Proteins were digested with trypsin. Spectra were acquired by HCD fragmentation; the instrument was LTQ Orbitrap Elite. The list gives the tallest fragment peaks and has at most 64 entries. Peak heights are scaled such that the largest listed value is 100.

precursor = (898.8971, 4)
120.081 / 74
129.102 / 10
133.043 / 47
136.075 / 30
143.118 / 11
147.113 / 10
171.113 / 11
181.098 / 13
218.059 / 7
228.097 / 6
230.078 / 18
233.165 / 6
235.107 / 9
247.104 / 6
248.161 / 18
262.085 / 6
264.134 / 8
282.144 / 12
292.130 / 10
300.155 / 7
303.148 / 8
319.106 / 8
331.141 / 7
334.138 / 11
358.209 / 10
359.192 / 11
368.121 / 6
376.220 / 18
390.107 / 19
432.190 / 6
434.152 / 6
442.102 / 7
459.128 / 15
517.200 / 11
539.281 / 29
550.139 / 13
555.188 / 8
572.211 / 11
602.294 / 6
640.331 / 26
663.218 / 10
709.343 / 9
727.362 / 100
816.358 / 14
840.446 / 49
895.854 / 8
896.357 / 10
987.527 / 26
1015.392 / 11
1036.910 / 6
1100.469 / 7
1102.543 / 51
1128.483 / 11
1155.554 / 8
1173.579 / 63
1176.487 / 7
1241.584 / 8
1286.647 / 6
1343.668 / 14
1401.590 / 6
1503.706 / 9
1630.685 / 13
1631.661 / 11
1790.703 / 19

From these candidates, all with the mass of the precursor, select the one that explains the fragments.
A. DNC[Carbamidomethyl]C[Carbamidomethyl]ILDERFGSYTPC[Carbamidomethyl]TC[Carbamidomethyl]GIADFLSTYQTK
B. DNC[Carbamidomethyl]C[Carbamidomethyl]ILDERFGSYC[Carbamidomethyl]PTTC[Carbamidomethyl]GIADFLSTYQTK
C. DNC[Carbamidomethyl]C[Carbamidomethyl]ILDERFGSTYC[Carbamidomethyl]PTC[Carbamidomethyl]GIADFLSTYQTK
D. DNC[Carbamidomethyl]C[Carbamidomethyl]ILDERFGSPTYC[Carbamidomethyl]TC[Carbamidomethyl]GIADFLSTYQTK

B = DNC[Carbamidomethyl]C[Carbamidomethyl]ILDERFGSYC[Carbamidomethyl]PTTC[Carbamidomethyl]GIADFLSTYQTK. Matched b and y ions stand at 19 for A, 21 for B, 18 for C and 18 for D.

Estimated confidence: 99%
Peak labels:
  147.11 y1
  248.16 y2
  376.22 y3
  539.28 y4
  640.33 y5
  727.36 y6
  840.45 y7
  987.53 y8
  1102.54 y9
  1173.58 y10
  1286.65 y11
  1343.67 y12
  1503.71 y13
  230.08 b2
  390.11 b3
  550.14 b4
  663.22 b5
  1176.49 b9
  1630.69 b13
  1790.70 b14
  895.85 b14^2
  129.10 y1-H2O
  358.21 y3-H2O
  359.19 y3-NH3
  709.34 y6-H2O
  1155.55 y10-H2O
  1036.91 b17-NH3^2
  143.12 int(GI-CO)
  171.11 int(GI)
  218.06 int(C[Carbamidomethyl]G)
  262.09 int(TC[Carbamidomethyl])
  264.13 int(YQ-CO)
  282.14 int(PTT-H2O)
  292.13 int(YQ)
  300.16 int(PTT)
  319.11 int(TC[Carbamidomethyl]G)
  331.14 int(C[Carbamidomethyl]GI)
  334.14 int(ADF)
  432.19 int(TC[Carbamidomethyl]GI)
  434.15 int(C[Carbamidomethyl]C[Carbamidomethyl]I)
  120.08 imm F
  133.04 imm C(cam)
  136.08 imm Y
  896.36 b14^2 isotope